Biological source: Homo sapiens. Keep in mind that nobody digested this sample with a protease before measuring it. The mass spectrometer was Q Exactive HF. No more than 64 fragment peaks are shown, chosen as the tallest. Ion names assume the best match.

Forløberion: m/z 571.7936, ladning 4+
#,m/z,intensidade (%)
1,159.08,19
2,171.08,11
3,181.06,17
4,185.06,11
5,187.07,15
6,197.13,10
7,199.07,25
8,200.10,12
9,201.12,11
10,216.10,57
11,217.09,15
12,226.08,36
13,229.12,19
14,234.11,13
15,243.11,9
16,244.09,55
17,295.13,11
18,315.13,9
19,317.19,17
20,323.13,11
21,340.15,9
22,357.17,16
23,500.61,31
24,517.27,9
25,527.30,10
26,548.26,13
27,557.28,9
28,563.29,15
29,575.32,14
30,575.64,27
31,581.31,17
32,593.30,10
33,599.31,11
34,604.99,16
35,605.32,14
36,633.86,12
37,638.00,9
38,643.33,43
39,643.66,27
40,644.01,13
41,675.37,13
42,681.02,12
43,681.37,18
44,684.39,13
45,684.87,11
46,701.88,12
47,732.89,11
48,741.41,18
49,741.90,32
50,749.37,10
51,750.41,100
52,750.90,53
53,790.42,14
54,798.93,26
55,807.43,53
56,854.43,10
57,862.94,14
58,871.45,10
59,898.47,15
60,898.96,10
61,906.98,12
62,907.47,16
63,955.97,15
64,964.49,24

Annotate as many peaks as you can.
234.11 → y2
548.26 → y5
517.27 → y9 2+
581.31 → y10 2+
701.88 → y12 2+
750.41 → y13 2+
500.61 → y13 3+
807.43 → y14 2+
871.45 → y15 2+
906.98 → y16 2+
604.99 → y16 3+
964.49 → y17 2+
643.33 → y17 3+
681.02 → y18 3+
244.09 → b2
357.17 → b3
741.41 → y13-H2O 2+
741.90 → y13-NH3 2+
798.93 → y14-NH3 2+
862.94 → y15-NH3 2+
898.47 → y16-NH3 2+
955.97 → y17-NH3 2+
226.08 → b2-H2O
340.15 → b3-NH3
216.10 → a2
159.08 → int DA-CO
187.07 → int DA
200.10 → int AQ
315.13 → int DAQ

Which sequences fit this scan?
1) NEIDAQNPQIKRITDKADTN [99%]

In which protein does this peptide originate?
Synaptosomal-associated protein 23 (SNAP23, O00161), residues 175 to 194.

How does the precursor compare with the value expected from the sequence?
The m/z calculates to 571.7937, so the error is -0.1 ppm.